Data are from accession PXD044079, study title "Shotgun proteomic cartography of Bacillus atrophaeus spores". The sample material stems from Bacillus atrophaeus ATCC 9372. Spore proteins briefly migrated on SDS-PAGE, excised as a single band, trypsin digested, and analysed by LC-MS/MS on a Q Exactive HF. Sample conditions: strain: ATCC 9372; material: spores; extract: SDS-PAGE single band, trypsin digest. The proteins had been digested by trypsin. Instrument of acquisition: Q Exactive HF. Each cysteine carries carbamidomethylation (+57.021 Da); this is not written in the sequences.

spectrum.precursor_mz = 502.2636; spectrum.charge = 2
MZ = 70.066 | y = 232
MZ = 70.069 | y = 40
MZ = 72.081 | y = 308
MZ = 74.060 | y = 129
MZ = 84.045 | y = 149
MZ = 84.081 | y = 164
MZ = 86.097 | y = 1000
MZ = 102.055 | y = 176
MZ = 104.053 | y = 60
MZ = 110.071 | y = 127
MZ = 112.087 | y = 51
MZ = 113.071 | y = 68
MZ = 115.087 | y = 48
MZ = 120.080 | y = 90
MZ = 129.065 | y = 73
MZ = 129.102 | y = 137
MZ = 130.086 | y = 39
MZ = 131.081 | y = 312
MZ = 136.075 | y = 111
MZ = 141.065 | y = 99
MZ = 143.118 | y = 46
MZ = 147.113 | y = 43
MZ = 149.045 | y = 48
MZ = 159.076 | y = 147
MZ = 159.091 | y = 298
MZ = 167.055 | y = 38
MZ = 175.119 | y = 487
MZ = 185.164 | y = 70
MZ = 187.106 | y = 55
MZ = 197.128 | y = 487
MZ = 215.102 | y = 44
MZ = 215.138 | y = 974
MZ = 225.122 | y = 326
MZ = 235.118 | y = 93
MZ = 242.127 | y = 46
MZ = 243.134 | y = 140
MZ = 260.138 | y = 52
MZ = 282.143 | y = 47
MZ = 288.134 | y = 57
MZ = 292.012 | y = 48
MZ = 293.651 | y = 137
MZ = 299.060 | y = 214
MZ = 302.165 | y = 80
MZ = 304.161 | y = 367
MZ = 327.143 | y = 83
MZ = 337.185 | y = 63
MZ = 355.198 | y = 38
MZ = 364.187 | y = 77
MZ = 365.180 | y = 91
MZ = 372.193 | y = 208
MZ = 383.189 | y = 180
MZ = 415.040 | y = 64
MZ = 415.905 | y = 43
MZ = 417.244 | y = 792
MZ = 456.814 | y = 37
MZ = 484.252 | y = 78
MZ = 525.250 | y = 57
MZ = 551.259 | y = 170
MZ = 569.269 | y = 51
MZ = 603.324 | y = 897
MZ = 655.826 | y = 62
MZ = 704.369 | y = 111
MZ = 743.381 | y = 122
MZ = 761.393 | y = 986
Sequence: ELGTWLER (secure)
Mods: none; Formula: C45H70N12O14; Monoisotopic mass: 1002.5134 Da; Explained intensity: 70%; Bond coverage: 6 of 7; Source protein: Na+-efflux ABC transporter (ATP-binding protein) (BATR1942_02570, A0ABM5LU78); Organism: Bacillus atrophaeus; Observed mass: 1002.513 Da; Stretches of unproven order: E1-L2
Labelled peaks:
175.119  y(1)
304.161  y(2)
417.244  y(3)
603.324  y(4)
302.165  y(4)++
704.369  y(5)
761.393  y(6)
243.134  b(2)
293.651  y(4)-NH3++
743.381  y(6)-H2O
372.193  y(6)-H2O++
225.122  b(2)-H2O
282.143  b(3)-H2O
383.189  b(4)-H2O
569.269  b(5)-H2O
102.055  a(1)
215.138  a(2)
131.081  internal-GT-CO
141.065  internal-GT-H2O
159.076  internal-GT
260.138  internal-TW-CO
288.134  internal-TW
74.060  T immonium
84.045  E-H2O immonium
86.097  L/I immonium
112.087  R-NH3 immonium
159.091  W immonium